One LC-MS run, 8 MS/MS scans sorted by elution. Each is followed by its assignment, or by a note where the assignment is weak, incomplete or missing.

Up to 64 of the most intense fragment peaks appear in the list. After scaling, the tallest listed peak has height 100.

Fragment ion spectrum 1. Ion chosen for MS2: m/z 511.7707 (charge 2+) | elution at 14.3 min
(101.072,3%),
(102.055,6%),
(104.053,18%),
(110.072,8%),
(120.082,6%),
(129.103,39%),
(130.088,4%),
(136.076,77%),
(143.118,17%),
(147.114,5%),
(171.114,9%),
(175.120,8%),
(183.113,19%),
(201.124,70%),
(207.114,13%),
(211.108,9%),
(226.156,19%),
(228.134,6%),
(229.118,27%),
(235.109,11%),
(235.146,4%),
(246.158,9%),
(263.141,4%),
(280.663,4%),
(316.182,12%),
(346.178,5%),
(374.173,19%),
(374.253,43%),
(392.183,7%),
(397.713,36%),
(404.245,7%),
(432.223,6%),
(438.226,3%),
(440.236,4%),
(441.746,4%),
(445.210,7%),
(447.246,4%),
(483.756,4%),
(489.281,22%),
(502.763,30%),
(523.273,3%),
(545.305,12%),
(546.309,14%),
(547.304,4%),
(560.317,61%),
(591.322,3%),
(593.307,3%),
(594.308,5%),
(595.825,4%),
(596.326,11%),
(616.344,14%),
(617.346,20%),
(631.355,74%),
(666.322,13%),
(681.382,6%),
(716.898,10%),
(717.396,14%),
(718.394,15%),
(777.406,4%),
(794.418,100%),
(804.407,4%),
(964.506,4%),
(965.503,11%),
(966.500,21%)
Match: EVYAADARK
Confidence in the match: very high
Termini: one end was not made by the enzyme
Fragment annotation:
y1+ 147.11
y3+ 374.25
y4+ 489.28
y5+ 560.32
y5++ 280.66
y6+ 631.36
y6++ 316.18
y7+ 794.42
y7++ 397.71
y8++ 447.25
b2+ 229.12
b3+ 392.18
y1-H2O+ 129.10
y1-NH3+ 130.09
b2-H2O+ 211.11
b3-H2O+ 374.17
b4-H2O+ 445.21
a1+ 102.06
a2+ 201.12
p-H2O++ 502.76
internal YA-CO 207.11
internal YA 235.11
internal VY-CO 235.15
internal VY 263.14
immonium Y 136.08

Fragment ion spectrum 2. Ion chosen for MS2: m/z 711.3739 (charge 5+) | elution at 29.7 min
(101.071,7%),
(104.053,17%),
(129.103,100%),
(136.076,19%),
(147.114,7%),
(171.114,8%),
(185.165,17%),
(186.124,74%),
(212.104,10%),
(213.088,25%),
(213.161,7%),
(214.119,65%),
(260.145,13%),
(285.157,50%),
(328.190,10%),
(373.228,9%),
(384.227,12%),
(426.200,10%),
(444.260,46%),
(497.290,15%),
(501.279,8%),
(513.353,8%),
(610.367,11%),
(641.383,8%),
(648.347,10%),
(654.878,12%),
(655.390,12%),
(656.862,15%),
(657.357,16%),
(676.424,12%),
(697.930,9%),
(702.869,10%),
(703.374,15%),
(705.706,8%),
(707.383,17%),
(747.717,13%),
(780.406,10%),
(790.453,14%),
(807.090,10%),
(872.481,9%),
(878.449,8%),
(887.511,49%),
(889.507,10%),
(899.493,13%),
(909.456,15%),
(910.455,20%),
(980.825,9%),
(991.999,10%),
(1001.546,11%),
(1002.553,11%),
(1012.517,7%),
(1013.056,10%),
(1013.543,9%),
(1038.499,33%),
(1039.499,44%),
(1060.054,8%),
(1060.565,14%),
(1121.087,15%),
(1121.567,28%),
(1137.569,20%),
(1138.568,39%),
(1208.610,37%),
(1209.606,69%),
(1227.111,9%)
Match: ERILKPLDLFEQFKGATTDPDVNPNYIRPK plus a potassium ion in place of a proton (+37.956 Da), site not determined
Confidence in the match: low
Fragment annotation:
y1+ 147.11
y4+ 513.35
y5+ 676.42
y6+ 790.45
y7+ 887.51
y7++ 444.26
y8+ 1001.55
y8++ 501.28
y11++ 656.86
b19++ 1121.09
b19+++ 747.72
b21++ 1227.11
y1-H2O+ 129.10
y11-NH3++ 648.35
immonium Q 101.07
immonium Y 136.08
y8+ isotope 1002.55

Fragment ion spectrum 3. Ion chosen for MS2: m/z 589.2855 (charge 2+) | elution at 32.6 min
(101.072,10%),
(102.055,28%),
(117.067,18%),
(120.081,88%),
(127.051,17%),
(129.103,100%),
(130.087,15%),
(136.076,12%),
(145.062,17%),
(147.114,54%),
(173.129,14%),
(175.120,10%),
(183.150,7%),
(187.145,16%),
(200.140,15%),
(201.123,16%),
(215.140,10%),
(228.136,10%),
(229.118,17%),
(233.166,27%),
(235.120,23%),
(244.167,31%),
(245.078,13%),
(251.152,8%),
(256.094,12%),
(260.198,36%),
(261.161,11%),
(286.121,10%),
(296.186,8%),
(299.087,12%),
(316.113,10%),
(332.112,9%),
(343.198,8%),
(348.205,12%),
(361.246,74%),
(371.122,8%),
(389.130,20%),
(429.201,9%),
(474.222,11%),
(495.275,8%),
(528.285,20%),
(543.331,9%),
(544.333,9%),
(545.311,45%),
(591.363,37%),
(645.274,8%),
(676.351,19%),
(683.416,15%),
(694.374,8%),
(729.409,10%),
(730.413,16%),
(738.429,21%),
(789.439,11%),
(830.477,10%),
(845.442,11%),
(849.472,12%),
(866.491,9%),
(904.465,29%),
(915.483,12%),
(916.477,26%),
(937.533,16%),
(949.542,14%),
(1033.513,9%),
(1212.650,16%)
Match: GSEDIMW[Oxidation]T[Dehydrated]IK
Confidence in the match: high
Fragment annotation:
y1+ 147.11
y2+ 260.20
y4+ 545.31
y5+ 676.35
y6+ 789.44
y7+ 904.47
y8+ 1033.51
b2+ 145.06
b4+ 389.13
y1-H2O+ 129.10
y1-NH3+ 130.09
y4-NH3+ 528.29
b2-H2O+ 127.05
b3-H2O+ 256.09
b4-H2O+ 371.12
a2+ 117.07
internal SED 332.11
immonium E 102.06

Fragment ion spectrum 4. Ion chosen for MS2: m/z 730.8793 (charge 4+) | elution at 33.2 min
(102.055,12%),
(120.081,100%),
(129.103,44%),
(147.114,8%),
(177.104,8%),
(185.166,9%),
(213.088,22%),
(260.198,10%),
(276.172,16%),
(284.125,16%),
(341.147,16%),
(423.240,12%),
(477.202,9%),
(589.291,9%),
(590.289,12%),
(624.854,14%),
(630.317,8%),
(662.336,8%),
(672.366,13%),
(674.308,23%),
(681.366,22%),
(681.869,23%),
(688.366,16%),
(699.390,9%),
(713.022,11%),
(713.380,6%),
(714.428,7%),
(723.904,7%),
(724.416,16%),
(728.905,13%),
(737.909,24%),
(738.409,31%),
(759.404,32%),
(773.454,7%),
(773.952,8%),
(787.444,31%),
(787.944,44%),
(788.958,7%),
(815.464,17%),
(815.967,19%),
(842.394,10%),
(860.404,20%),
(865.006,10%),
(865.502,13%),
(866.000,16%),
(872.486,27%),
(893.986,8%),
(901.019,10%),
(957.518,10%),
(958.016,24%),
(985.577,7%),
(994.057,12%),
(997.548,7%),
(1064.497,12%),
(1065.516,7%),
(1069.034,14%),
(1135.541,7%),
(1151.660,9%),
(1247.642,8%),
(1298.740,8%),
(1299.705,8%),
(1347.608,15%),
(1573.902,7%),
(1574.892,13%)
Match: FKFPIRTTPEGSIVPDAGFETGT[Dehydrated]DDLK
Confidence in the match: very low
Lower-ranked matches: FKFPIRTTPEGSIVPDAGFETGTD[Dehydrated]DLK (very low); FKFPIRTTPEGSIVPDAGFETGTDD[Dehydrated]LK (very low)
Localization is not certain.
Fragment annotation for the leading candidate:
y1+ 147.11
y2+ 260.20
y6+ 630.32
y8+ 860.40
y10+ 1064.50
y11+ 1135.54
y13+ 1347.61
y13++ 674.31
b2+ 276.17
b3+ 423.24
b12++ 681.37
b13++ 737.91
b14+ 1573.90
b14++ 787.44
b18++ 957.52
y1-H2O+ 129.10
y8-H2O+ 842.39
b12-H2O++ 672.37
b13-H2O++ 728.91
internal PEG 284.13
internal PDAG 341.15
immonium E 102.06
immonium F 120.08
b12++ isotope 681.87
b13++ isotope 738.41
b14++ isotope 787.94
b14+ isotope 1574.89

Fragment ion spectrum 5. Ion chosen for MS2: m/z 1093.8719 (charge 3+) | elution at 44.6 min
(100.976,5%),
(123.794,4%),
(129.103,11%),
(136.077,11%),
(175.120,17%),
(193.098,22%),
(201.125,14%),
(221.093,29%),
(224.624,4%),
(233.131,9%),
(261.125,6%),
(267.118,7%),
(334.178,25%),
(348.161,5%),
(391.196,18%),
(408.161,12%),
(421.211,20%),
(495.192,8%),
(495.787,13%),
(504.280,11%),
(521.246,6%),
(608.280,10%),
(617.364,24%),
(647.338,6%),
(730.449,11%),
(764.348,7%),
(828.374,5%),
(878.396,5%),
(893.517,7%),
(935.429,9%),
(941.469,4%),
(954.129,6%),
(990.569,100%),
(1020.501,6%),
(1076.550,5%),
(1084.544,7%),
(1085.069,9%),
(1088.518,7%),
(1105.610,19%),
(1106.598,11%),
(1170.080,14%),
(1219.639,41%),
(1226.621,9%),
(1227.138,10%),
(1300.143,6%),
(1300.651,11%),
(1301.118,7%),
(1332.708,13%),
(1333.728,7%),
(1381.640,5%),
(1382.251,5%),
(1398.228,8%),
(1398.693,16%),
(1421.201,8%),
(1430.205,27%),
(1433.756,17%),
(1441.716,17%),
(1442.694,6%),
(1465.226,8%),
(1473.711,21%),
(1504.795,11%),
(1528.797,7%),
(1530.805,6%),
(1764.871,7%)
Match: unidentified

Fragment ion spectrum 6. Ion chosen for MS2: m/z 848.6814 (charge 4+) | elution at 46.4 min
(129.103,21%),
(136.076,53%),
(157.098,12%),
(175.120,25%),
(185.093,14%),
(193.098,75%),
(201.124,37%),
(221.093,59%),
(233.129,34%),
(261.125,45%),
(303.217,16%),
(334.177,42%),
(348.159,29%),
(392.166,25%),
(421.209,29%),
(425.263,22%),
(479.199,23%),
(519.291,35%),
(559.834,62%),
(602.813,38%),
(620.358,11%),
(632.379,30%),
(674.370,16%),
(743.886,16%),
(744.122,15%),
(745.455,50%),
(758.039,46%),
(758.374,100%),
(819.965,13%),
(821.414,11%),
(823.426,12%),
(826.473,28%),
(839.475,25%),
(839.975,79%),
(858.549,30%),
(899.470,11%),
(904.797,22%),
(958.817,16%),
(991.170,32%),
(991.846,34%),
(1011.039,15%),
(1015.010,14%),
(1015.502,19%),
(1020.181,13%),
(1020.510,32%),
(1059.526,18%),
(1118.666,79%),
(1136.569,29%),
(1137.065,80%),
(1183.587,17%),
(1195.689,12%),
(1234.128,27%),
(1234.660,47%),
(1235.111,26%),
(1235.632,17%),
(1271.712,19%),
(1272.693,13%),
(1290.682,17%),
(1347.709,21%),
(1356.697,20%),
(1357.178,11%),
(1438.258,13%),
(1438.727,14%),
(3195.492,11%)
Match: unassigned

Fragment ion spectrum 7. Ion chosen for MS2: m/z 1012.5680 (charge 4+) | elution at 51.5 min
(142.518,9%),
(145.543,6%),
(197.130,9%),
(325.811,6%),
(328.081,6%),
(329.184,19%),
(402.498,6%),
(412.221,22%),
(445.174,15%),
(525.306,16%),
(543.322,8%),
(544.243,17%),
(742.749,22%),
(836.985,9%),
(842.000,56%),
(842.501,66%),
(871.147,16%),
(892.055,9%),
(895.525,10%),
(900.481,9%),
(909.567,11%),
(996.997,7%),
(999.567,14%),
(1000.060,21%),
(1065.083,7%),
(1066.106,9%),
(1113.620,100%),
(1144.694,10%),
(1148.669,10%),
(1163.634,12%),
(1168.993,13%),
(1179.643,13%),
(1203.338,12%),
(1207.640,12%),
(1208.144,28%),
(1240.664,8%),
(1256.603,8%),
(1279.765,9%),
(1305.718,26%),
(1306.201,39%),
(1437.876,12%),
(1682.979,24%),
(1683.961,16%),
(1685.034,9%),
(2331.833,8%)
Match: ISGALTPVLKELGASPVGMPMSEVPEALQTGIIK[Methyl]GLVSSR
Confidence in the match: very low
Lower-ranked matches: ISGALTPVLKELGASPVGMPMSEVPE[Methyl]ALQTGIIKGLVSSR (very low)
Localization is not certain.
Fragment annotation for the leading candidate:
y11+ 1144.69
y16+ 1682.98
y16++ 842.00
y19++ 999.57
y20++ 1065.08
y21++ 1113.62
y21+++ 742.75
y23++ 1207.64
y25++ 1305.72
y34+++ 1168.99
b4+ 329.18
b6+ 543.32
b13+ 1279.77
b6-H2O+ 525.31
b18-H2O++ 836.99
internal PV 197.13
internal PMSE 445.17
internal PMSEV 544.24
y16++ isotope 842.50
y19++ isotope 1000.06
y23++ isotope 1208.14

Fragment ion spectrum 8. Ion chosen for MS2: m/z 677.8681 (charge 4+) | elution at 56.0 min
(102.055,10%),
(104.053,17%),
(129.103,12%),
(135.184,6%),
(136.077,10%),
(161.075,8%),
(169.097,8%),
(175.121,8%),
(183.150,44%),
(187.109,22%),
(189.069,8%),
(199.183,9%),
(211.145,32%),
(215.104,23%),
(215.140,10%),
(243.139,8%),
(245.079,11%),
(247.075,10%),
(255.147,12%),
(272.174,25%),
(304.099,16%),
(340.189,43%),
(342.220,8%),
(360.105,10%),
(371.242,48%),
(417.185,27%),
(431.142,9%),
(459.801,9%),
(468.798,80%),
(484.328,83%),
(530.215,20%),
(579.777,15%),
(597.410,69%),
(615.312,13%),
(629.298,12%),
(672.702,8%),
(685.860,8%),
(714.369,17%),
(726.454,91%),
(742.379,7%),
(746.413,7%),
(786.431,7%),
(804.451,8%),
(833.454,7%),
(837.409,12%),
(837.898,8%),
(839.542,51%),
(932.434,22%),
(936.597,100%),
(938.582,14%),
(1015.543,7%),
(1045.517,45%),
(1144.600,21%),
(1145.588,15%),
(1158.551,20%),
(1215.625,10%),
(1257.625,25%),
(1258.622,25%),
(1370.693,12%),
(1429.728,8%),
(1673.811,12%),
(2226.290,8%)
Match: no reliable match

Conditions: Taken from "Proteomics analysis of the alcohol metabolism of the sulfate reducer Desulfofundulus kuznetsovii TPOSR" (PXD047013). The sample was taken from Desulfofundulus sp. TPOSR. Experimental condition: strain: TPOSR (DSM 110707); genome: GCF_011393055.1; material: cells; treatment: lactate (20 mM) as electron donor; time: mid-exponential phase. Digested with trypsin. Note that the data were acquired on Orbitrap Exploris 480 with HCD fragmentation.